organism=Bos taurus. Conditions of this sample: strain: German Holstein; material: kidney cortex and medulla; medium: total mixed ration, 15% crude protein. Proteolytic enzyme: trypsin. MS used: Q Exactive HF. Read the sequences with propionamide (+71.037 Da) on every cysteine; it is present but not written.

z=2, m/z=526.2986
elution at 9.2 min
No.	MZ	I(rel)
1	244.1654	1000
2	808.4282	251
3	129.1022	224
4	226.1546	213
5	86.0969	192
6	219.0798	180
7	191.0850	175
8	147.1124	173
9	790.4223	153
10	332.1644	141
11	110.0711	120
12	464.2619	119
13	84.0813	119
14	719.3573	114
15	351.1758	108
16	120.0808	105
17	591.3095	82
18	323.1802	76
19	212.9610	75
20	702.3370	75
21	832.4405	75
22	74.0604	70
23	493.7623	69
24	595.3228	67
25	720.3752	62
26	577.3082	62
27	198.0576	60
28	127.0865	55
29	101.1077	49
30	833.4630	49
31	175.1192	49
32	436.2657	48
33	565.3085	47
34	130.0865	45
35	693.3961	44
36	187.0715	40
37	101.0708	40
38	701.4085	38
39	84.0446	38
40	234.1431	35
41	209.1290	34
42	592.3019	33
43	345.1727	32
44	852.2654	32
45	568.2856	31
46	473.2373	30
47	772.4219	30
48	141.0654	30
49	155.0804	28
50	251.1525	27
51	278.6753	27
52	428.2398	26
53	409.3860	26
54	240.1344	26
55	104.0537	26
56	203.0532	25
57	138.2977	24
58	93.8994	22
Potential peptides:
* GGVHLTKDPK [almost certain]
Modified residues: none; Molecular formula: C46H78N14O14; Precursor mass error: +0.4 ppm; Cleavages seen: 6 of 9; Neutral mass: 1050.583 Da; Stretches of unproven order: G1-H4
Labelled peaks:
y2	244.17
b8	808.43
y1-H2O	129.10
y2-H2O	226.15
imm. L/I	86.10
y1	147.11
b8-H2O	790.42
imm. H	110.07
b5	464.26
imm. K-NH3	84.08
b4	351.18
a4	323.18
imm. T	74.06
imm. K	101.11
a5	436.27
b6	565.31
y1-NH3	130.09
b7	693.40
y6	701.41
internal-TKD	345.17